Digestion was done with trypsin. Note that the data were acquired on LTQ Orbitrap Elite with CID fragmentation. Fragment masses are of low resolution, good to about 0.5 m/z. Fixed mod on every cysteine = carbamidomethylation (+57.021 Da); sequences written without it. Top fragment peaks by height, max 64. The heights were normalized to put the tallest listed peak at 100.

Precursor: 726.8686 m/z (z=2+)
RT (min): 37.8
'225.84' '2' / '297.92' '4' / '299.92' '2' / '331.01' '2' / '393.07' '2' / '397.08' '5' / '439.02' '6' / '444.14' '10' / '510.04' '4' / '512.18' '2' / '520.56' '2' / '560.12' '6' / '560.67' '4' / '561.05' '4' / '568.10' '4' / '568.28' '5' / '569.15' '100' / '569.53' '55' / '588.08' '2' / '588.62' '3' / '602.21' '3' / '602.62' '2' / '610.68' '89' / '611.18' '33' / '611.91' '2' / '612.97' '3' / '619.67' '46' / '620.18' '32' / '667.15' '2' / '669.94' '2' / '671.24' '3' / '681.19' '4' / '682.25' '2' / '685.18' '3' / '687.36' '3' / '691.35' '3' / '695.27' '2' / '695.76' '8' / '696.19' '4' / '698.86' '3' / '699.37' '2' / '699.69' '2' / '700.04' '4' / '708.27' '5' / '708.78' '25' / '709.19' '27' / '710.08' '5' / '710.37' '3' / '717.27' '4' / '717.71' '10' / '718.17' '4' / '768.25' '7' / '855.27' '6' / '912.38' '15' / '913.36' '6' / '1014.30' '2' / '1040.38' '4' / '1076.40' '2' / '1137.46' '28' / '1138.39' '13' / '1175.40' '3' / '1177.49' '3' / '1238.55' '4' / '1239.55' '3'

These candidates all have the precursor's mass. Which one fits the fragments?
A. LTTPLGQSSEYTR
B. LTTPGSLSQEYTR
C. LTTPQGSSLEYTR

C, peptide LTTPQGSSLEYTR.

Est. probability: 99%
Identified fragments: 439.02 -> y3, 568.28 -> y4, 681.19 -> y5, 768.25 -> y6, 855.27 -> y7, 912.38 -> y8, 1040.38 -> y9, 1137.46 -> y10, 569.15 -> y10^2+, 1238.55 -> y11, 619.67 -> y11^2+, 685.18 -> b7, 1014.30 -> b10, 1177.49 -> b11, 610.68 -> y11-18^2+, 667.15 -> b7-18, 717.71 -> parent-18^2+, 913.36 -> y8 13C, 1138.39 -> y10 13C, 1239.55 -> y11 13C